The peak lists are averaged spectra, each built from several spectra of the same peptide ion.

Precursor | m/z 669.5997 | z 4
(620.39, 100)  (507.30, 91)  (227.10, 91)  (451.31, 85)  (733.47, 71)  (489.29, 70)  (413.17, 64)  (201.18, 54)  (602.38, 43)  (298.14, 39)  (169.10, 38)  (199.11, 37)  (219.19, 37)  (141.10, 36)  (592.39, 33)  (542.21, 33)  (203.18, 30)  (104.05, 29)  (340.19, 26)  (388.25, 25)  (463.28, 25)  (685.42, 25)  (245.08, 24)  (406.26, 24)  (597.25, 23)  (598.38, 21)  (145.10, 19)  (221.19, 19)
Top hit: [iTRAQ8plex]-TTILPAEDEMPEIMDSFK[iTRAQ8plex] (probable, 90%)
Chemical formula: C104[13C]14H191N25[15N]2O38S2
Share of listed intensity explained: 81%
Cleavages seen: 7 of 17
Taxon: Arabidopsis thaliana
Ion assignments: 451.31 = y(1), 598.38 = y(2), 685.42 = y(3), 406.26 = b(1), 507.30 = b(2), 620.39 = b(3), 733.47 = b(4), 489.29 = b(2)-H2O, 602.38 = b(3)-H2O, 592.39 = a(3), 141.10 = int(PA-CO), 169.10 = int(PA), 199.11 = int(PE-CO), 227.10 = int(PE), 245.08 = int(ED), 298.14 = int(PAE), 340.19 = int(PEI), 413.17 = int(PAED), 542.21 = int(PAEDE), 104.05 = M immonium

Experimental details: The material is from Arabidopsis thaliana. Precursor fragmentation: HCD.